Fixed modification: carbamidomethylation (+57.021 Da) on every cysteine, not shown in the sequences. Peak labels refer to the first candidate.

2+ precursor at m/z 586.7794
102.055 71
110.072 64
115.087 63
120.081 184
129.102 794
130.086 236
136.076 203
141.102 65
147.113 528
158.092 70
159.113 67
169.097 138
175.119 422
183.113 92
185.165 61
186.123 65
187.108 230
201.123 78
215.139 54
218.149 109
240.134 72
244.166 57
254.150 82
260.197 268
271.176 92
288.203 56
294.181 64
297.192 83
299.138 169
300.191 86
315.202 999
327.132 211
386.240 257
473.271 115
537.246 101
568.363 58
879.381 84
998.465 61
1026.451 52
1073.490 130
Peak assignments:
147.113 y1 +K
294.181 y2 +F
1073.490 y8
537.246 y8++
187.108 b2 +VS
879.381 b7
1026.451 b8 +F
129.102 y1-H2O
130.086 y1-NH3
169.097 b2-H2O
159.113 a2
102.055 imm E
120.081 imm F
136.076 imm Y
Proposed peptides:
* VSQ[Deamidated]N[Deamidated]REYFK - good
Modifications: deamidation on Q3 and deamidation on N4 | Calculated mass: 1171.5510 Da | Error: -5.7 ppm | Share of listed intensity explained: 43% | Bonds covered: 4 of 8 | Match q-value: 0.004 | Species: Homo sapiens | Observed mass: 1171.544 Da

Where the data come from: Derived from Homo sapiens. Sample details: material: dental calculus; extract: EDTA demineralization, FASP tryptic digest. Protein cleavage by trypsin. Instrument of acquisition: Q Exactive HF.